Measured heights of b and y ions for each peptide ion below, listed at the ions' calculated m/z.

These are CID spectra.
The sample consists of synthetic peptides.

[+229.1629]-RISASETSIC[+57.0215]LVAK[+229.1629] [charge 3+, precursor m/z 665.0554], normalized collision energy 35
273.69	25	y3++
376.28	358	y1
386.27	12	b1
410.25	25	y5++
437.25	86	b6++
447.31	999	y2
466.79	12	y6++
487.78	74	b7++
531.29	308	b8++
546.38	715	y3
560.83	25	y8++
586.39	37	b3
587.84	518	b9++
625.35	25	y9++
657.42	99	b4
667.85	111	b10++
668.87	49	y10++
724.39	617	b11++
773.93	666	b12++
809.45	469	b13++
819.50	308	y5
873.50	62	b6
932.58	37	y6
974.55	25	b7
1019.61	12	y7
1061.58	74	b8
1120.66	12	y8
1174.66	111	b9
1334.69	12	b10
1447.78	12	b11

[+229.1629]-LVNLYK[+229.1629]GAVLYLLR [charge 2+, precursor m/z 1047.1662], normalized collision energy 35
343.25	260	b1
401.29	50	y3
442.32	200	b2
556.37	340	b3
564.35	90	y4
623.90	60	b7++
631.41	60	y9++
659.42	340	b8++
669.45	280	b4
677.43	160	y5
708.95	649	b9++
712.95	90	y10++
765.49	849	b10++
769.49	140	y11++
776.50	110	y6
826.51	230	y12++
832.51	330	b5
847.54	999	y7
876.04	340	y13++
903.57	609	b12++
904.56	589	y8
960.11	260	b13++
1189.77	280	b6
1246.79	100	b7
1261.82	360	y9
1317.83	190	b8
1416.90	190	b9
1424.88	450	y10
1529.98	150	b10
1537.97	180	y11
1652.01	430	y12
1693.05	90	b11
1751.08	280	y13
1806.13	90	b12
1919.21	170	b13

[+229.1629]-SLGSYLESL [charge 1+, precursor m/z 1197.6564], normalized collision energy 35
430.29	60	b2
487.31	80	b3
574.34	180	b4
737.40	420	b5
850.49	509	b6
881.46	20	y8
979.53	999	b7
1066.56	430	b8

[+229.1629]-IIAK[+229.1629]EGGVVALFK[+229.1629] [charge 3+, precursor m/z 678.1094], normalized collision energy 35
343.25	250	b1
376.28	300	y1
442.82	140	b4++
456.34	150	b2
481.82	20	y7++
507.34	410	b5++
510.33	10	y8++
523.34	490	y2
527.38	60	b3
535.85	130	b6++
564.36	410	b7++
574.85	20	y9++
613.90	849	b8++
636.43	410	y3
663.43	999	b9++
698.95	669	b10++
707.47	539	y4
753.48	110	y10++
755.49	659	b11++
788.99	170	y11++
806.53	420	y5
829.03	210	b12++
845.54	669	y12++
884.63	20	b4
905.60	50	y6
962.62	40	y7
1013.68	50	b5
1019.65	150	y8
1070.70	20	b6
1127.72	10	b7
1148.69	40	y9
1226.79	30	b8
1325.86	20	b9
1396.89	10	b10
1509.98	10	b11

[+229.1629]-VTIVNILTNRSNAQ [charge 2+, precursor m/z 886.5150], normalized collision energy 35
329.24	186	b1
395.69	13	y7++
430.29	280	b2
543.37	333	b3
565.80	27	y10++
575.29	40	y5
615.33	27	y11++
642.44	373	b4
671.88	93	y12++
677.42	200	b10++
689.33	107	y6
720.94	173	b11++
722.40	67	y13++
756.48	746	b5
777.96	493	b12++
790.38	373	y7
813.48	999	b13++
869.57	599	b6
903.46	333	y8
982.65	333	b7
1016.55	213	y9
1083.70	107	b8
1130.59	493	y10
1197.74	53	b9
1229.66	453	y11
1342.74	173	y12
1353.84	40	b10
1440.87	13	b11
1443.79	533	y13
1625.95	27	b13

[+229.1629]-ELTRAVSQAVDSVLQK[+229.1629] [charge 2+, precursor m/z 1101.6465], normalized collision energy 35
359.21	21	b1
376.28	234	y1
504.33	85	y2
573.34	64	b3
617.42	128	y3
700.39	106	b11++
701.91	64	y11++
716.49	42	y4
729.45	64	b4
737.43	42	y12++
743.91	21	b12++
793.44	42	b13++
800.48	42	b5
803.52	808	y5
815.48	21	y13++
849.98	64	b14++
866.00	64	y14++
899.55	106	b6
914.01	85	b15++
918.55	85	y6
922.54	128	y15++
986.58	64	b7
1017.61	64	y7
1088.65	64	y8
1114.64	21	b8
1185.68	64	b9
1284.75	106	b10
1303.74	128	y10
1399.77	999	b11
1402.81	42	y11
1473.85	64	y12
1486.81	42	b12
1585.87	106	b13
1629.95	42	y13
1698.96	128	b14
1731.00	21	y14
1827.02	213	b15
1844.08	21	y15

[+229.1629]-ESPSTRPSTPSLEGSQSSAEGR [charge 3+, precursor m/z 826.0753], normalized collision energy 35
232.14	42	y2
359.21	170	b1
361.18	21	y3
432.22	42	y4
444.24	223	b6++
446.24	213	b2
492.77	11	b7++
504.22	11	y10++
519.25	74	y5
536.29	53	b8++
543.30	21	b3
560.77	32	y11++
586.81	159	b9++
604.28	21	y12++
606.28	117	y6
630.33	128	b4
635.34	32	b10++
652.81	106	y13++
678.85	138	b11++
703.33	42	y14++
731.38	96	b5
734.34	64	y7
735.39	202	b12++
746.85	42	y15++
795.37	74	y16++
799.91	999	b13++
821.37	11	y8
828.43	11	b14++
871.94	181	b15++
873.42	64	y17++
878.40	584	y9
887.48	42	b6
923.95	32	y18++
935.97	234	b16++
967.46	64	y19++
979.49	159	b17++
984.53	11	b7
1007.44	181	y10
1015.99	276	y20++
1023.00	11	b18++
1058.52	170	b19++
1059.51	414	y21++
1120.52	106	y11
1123.04	627	b20++
1151.55	128	b21++
1172.61	42	b9
1207.55	53	y12
1304.61	308	y13
1405.66	42	y14
1469.78	21	b12
1492.69	21	y15
1589.74	202	y16
1598.82	21	b13

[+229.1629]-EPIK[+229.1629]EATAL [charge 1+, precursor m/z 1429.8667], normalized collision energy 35
569.35	40	b3
861.52	100	y6
926.61	270	b4
974.61	20	y7
1055.65	480	b5
1071.66	999	y8
1126.69	350	b6
1227.73	390	b7
1298.77	629	b8

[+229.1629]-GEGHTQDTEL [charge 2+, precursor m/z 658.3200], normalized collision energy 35
356.18	20	b5++
362.19	10	y3
416.23	30	b2
420.21	80	b6++
473.26	20	b3
477.73	300	b7++
528.25	150	b8++
592.77	999	b9++
605.28	30	y5
610.31	150	b4
706.33	30	y6
711.36	70	b5
839.42	70	b6
900.41	10	y8
954.45	50	b7
1055.50	10	b8